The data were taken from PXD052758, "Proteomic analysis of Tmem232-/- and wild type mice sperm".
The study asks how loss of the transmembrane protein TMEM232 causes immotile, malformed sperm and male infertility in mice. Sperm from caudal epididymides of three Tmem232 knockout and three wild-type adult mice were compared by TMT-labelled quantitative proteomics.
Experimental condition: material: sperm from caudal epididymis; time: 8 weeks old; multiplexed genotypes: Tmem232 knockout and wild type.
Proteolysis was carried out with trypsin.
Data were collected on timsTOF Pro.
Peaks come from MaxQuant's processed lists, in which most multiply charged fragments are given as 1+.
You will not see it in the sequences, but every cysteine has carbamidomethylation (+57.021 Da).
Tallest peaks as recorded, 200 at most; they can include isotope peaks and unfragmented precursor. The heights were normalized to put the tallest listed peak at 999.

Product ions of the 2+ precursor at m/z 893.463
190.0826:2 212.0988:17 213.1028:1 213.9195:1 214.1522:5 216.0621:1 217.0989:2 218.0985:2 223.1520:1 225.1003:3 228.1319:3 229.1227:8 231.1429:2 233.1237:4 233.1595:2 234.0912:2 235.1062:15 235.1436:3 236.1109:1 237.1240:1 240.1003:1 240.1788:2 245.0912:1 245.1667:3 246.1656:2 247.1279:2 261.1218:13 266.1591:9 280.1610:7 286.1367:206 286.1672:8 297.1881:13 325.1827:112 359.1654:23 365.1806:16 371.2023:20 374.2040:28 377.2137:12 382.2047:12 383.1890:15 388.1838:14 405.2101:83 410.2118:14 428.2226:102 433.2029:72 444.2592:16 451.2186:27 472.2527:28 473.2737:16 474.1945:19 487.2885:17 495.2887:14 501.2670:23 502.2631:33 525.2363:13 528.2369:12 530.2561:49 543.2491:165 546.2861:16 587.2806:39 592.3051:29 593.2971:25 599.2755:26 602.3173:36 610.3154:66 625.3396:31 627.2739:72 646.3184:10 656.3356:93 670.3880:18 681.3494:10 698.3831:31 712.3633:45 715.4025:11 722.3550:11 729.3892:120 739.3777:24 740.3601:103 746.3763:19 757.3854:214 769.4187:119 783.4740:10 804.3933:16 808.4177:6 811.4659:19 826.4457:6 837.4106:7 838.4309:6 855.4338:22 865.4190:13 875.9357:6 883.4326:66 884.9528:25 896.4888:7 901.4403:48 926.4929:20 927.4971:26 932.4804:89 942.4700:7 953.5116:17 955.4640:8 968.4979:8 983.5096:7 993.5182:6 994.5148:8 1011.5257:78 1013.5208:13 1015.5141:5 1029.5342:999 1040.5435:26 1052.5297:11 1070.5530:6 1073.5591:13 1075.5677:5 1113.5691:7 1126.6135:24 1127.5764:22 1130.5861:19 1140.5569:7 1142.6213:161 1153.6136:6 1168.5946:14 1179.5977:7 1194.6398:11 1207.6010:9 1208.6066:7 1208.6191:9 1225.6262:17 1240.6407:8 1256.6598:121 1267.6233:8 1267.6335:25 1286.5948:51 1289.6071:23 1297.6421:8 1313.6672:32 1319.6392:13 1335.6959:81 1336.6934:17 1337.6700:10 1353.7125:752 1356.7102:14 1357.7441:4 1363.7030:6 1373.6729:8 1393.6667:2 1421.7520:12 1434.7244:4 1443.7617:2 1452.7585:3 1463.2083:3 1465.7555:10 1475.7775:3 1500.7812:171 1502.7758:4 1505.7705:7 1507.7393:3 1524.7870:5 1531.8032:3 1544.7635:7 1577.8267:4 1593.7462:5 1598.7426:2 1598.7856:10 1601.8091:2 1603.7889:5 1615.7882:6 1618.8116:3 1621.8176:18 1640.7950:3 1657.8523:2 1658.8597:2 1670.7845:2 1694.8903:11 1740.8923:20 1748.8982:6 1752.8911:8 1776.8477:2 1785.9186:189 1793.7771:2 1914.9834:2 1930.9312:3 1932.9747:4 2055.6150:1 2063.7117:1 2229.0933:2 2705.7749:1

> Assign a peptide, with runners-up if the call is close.
GLDFPNLPYLIDGSHK - 0.99

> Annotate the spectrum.
228.1319 [NL internal] | 261.1218 [PY internal] | 266.1591 [y2-H2O] | 286.1367 [b3] | 371.2023 [y3] | 374.2040 [LPY internal] | 405.2101 [a4] | 410.2118 [y4-H2O] | 428.2226 [y4] | 433.2029 [b4] | 472.2527 [FPNL internal] | 474.1945 [DFPN internal] | 487.2885 [LPYL internal] | 502.2631 [a5] | 525.2363 [y5-H2O] | 530.2561 [b5] | 543.2491 [y5] | 602.3173 [PYLID internal] | 627.2739 [b6-NH3] | 656.3356 [y6] | 698.3831 [PNLPYL internal] | 729.3892 [a7] | 739.3777 [b7-H2O] | 740.3601 [b7-NH3] | 757.3854 [b7] | 769.4187 [y7] | 837.4106 [b8-NH3] | 884.9528 [precursor-NH3 2+] | 932.4804 [y8] | 1011.5257 [y9-H2O] | 1029.5342 [y9] | 1130.5861 [b10] | 1142.6213 [y10] | 1256.6598 [y11] | 1335.6959 [y12-H2O] | 1336.6934 [y12-H2O isotope] | 1353.7125 [y12] | 1500.7812 [y13] | 1598.7856 [y14-NH3] | 1785.9186 [precursor]

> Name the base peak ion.
That's y9 at m/z 1029.5342, in other words the last 9 residues (PYLIDGSHK), charge 1+.

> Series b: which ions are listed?
b3, b4, b5, b7 and b10.

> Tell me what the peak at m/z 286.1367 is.
m/z 286.1367: b3, the first 3 residues (GLD), charge 1+.

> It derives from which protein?
Glutathione S-transferase Mu 3 (Gstm3, P19639), residues 54 to 69 (shared; other genes: 5).